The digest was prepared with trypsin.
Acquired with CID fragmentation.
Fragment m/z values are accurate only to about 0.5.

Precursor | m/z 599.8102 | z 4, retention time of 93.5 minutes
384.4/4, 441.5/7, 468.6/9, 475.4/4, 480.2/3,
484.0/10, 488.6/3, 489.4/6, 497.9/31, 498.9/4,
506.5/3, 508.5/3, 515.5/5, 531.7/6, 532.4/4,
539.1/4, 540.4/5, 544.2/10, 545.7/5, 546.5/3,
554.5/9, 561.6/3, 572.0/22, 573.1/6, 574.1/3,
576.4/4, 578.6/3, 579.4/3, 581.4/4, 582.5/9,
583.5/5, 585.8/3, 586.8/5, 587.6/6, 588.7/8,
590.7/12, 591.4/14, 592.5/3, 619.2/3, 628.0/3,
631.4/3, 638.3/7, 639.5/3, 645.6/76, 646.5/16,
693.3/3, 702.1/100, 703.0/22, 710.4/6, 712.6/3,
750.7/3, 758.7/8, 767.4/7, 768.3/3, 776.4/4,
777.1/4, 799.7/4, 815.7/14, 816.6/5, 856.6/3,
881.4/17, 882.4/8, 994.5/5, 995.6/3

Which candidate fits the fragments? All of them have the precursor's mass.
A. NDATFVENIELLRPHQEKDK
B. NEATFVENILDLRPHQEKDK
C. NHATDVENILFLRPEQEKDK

C, that is, NHATDVENILFLRPEQEKDK. Totals of matched b and y ions: 9 for A, 8 for B and 23 for C.

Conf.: very strong
Fragment assignments:
| m/z | ion |
|---|---|
| 702.1 | y11^2+ |
| 645.6 | y10^2+ |
| 497.9 | b9^2+ |
| 572.0 | y9^2+ |
| 881.4 | b8 |
| 815.7 | y13^2+ |
| 544.2 | y13^3+ |
| 554.5 | b10^2+ |
| 468.6 | y11^3+ |
| 758.7 | y12^2+ |
| 882.4 | b8 iso1 |
| 638.3 | b6 |
| 767.4 | b7 |
| 994.5 | b9 |
| 776.4 | y6 |
| 539.1 | b5 |
| 768.3 | b7 iso1 |
| 639.5 | b6 iso1 |
| 995.6 | b9 iso1 |